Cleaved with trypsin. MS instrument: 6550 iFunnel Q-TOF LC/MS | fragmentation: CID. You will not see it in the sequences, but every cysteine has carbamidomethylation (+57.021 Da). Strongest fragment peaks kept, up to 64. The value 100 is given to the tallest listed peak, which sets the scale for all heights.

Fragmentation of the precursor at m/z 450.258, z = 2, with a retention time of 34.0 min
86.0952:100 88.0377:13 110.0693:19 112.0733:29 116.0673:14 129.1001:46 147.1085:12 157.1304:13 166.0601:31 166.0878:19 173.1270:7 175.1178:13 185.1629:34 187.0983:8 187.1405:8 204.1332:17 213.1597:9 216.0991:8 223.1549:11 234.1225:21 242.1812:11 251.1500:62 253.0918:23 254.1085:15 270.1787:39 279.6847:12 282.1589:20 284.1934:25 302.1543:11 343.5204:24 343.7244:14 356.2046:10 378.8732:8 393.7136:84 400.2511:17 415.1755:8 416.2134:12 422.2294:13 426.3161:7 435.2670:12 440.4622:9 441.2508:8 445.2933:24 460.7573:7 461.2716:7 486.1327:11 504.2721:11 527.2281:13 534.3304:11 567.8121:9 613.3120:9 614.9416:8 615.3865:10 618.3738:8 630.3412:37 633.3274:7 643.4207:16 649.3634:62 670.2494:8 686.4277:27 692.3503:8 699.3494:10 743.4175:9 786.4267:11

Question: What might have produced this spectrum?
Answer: IHDVFIR (confident)

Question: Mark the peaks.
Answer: 86.0952 is imm L/I, 88.0377 is imm D, 110.0693 is imm H, 175.1178 is y1, 223.1549 is a2, 251.1500 is b2, 393.7136 is y6^2+, 435.2670 is y3, 441.2508 is precursor-H2O^2+, 534.3304 is y4, 649.3634 is y5, 786.4267 is y6

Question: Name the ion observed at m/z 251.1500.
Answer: The ion b2 gives the peak at m/z 251.1500; it corresponds to the first 2 residues (IH), charge 1+.